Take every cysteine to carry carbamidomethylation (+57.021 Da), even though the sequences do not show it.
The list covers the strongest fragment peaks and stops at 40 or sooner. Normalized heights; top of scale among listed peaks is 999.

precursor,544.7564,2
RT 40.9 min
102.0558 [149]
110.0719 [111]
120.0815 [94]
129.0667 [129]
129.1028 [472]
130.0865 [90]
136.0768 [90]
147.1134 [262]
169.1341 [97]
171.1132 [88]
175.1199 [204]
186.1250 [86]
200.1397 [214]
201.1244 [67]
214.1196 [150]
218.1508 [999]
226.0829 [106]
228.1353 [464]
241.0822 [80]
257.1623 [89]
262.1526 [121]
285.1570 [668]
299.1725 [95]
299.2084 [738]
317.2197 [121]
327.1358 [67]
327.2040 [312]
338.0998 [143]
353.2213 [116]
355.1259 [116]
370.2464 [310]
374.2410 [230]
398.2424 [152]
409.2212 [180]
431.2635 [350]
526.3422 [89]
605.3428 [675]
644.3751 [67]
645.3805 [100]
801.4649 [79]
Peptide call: (-17.03)-QNEEPVFSR
Assignment confidence: confident
Lower-ranked matches: n/a
Modifications: cyclisation to pyroglutamate on the N-terminus; Chemical formula: C47H69N13O17; Precursor mass error: +4.4 ppm; Backbone bonds with an ion: 6 of 8; Residues whose order the peaks leave open: Q1-N2, P5-V6
Identified fragments:
- 175.1199: y1
- 262.1526: y2
- 409.2212: y3
- 605.3428: y5
- 226.0829: b2
- 355.1259: b3
- 338.0998: b3-NH3
- 102.0558: imm E
- 120.0815: imm F

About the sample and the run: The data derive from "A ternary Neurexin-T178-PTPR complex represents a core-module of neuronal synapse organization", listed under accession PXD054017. Organisms in this study: Mus musculus and Rattus norvegicus. The digest was prepared with trypsin. The method of fragmentation was HCD.